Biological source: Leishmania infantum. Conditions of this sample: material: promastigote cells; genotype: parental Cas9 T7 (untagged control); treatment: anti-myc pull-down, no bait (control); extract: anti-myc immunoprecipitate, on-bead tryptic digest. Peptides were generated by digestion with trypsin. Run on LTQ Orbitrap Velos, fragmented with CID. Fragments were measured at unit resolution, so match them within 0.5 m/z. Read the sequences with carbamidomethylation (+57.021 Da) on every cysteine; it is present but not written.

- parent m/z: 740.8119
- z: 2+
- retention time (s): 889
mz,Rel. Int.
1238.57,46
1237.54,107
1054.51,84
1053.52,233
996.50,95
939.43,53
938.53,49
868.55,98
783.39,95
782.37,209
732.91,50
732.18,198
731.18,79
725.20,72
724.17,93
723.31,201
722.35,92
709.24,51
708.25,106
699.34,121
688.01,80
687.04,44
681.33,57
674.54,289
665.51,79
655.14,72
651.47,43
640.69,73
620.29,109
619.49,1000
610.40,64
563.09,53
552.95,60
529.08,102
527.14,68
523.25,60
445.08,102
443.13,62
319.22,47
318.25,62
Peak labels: 782.37 y7, 938.53 y9 +GV, 1053.52 y10 +D, 1237.54 y12 +PS, 619.49 y12++, 655.14 y13++ +A, 699.34 b8, 610.40 y12-H2O++, 681.33 b8-H2O, 674.54 b14++ or y14-H2O++, 732.18 precursor-H2O++, 783.39 y7 iso1, 1054.51 y10 iso1, 1238.57 y12 iso1
Interpretation: DGAPSDGVPHAEDVD (0.90)
PTMs: none
Molecular formula: C60H89N17O27
Calculated monoisotopic mass: 1479.6114 Da
Precursor error: -1.4 ppm
Cleavages seen: 5 of 14
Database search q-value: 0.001
From protein: Heat shock 70 kDa protein (LINF_260017400, A0A6L0XHB0)
Observed mass: 1479.609 Da